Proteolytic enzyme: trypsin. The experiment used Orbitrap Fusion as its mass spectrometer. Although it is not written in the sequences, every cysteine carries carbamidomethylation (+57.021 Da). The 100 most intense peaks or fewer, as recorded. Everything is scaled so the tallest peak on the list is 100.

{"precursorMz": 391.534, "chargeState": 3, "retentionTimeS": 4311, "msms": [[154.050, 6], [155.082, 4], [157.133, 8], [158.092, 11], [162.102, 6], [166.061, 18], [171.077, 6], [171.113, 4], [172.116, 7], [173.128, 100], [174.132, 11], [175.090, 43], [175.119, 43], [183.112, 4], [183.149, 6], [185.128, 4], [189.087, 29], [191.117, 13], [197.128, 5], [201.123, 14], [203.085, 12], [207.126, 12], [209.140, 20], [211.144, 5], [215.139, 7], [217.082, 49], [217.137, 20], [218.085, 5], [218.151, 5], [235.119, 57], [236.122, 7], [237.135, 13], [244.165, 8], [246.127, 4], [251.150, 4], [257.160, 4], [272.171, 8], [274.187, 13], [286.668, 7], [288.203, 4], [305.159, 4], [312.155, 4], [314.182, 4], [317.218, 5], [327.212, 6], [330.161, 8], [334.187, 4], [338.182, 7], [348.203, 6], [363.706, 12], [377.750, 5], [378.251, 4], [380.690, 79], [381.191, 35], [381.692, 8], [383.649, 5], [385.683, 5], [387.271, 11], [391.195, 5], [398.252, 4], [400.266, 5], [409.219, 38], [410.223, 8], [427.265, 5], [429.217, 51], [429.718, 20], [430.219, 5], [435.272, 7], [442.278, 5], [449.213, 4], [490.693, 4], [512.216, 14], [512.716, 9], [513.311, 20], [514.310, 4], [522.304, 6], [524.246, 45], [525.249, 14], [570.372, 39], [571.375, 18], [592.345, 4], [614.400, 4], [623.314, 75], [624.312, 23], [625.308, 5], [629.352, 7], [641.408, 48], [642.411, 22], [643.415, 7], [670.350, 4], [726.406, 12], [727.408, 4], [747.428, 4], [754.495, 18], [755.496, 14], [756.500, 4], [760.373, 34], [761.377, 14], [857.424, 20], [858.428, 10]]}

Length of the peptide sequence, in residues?
10 residues.

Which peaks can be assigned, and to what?
380.69 [y6²⁺] | 623.31 [y5] | 429.22 [y7²⁺] | 524.25 [y4] | 175.12 [y1] | 175.09 [a2] | 409.22 [y3] | 381.19 [y6²⁺ iso1] | 760.37 [y6] | 624.31 [y5 iso1] | 857.42 [y7] | 429.72 [y7²⁺ iso1] | 525.25 [y4 iso1] | 761.38 [y6 iso1] | 203.09 [b2] | 158.09 [y1-NH3] | 858.43 [y7 iso1] | 410.22 [y3 iso1] | 381.69 [y6²⁺ iso2] | 348.20 [int. LPH] | 430.22 [y7²⁺ iso2] | 305.16 [y2-NH3] | 334.19 [int. PHV] | 449.21 [int. PHVD]

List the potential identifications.
AMLPHVDSFR
Confidence in the match: secure
Probably co-isolated: SLSELAGLRPK, 3+, precursor 390.90. Ions: 201.12 [b2] | 244.17 [y2] | 400.27 [y3] | 570.37 [y5] | 641.41 [y6] | 754.50 [y7]